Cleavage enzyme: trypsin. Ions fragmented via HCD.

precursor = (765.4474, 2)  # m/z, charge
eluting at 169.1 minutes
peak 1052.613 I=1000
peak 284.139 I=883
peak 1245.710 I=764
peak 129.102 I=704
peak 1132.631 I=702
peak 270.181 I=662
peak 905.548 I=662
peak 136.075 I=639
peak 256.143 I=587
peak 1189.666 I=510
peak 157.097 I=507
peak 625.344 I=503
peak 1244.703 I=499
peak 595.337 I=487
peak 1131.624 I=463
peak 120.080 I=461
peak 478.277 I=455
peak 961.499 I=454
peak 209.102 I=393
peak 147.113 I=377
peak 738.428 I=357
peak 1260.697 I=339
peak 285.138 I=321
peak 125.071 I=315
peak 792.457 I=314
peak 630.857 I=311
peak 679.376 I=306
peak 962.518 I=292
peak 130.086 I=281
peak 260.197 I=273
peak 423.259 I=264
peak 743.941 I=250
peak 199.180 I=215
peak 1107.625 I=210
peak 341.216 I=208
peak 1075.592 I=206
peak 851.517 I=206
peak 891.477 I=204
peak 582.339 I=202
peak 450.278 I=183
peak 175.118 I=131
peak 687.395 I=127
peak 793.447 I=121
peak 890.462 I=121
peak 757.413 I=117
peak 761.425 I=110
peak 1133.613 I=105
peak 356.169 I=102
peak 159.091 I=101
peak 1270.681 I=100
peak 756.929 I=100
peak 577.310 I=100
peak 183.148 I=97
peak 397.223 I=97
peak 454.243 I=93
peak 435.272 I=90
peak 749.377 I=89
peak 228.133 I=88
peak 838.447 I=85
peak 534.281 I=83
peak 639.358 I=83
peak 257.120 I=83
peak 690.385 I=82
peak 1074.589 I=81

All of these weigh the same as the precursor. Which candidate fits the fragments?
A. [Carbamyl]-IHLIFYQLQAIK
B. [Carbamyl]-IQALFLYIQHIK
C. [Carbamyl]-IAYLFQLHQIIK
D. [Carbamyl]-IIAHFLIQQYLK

D = [Carbamyl]-IIAHFLIQQYLK.

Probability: 90%
Interpreted peaks:
- 120.080: immonium F
- 129.102: a1
- 130.086: y1-NH3
- 136.075: immonium Y
- 147.113: y1
- 157.097: b1
- 209.102: internal AH
- 260.197: y2
- 270.181: b2
- 341.216: b3
- 356.169: internal AHF
- 423.259: y3
- 450.278: a4
- 478.277: b4
- 595.337: y9(2+)
- 625.344: b5
- 630.857: y10(2+)
- 679.376: y5
- 687.395: y11(2+)
- 738.428: b6
- 756.929: prec-NH3(2+)
- 792.457: y6
- 851.517: b7
- 905.548: y7
- 1052.613: y8
- 1107.625: b9
- 1189.666: y9
- 1260.697: y10
- 1270.681: b10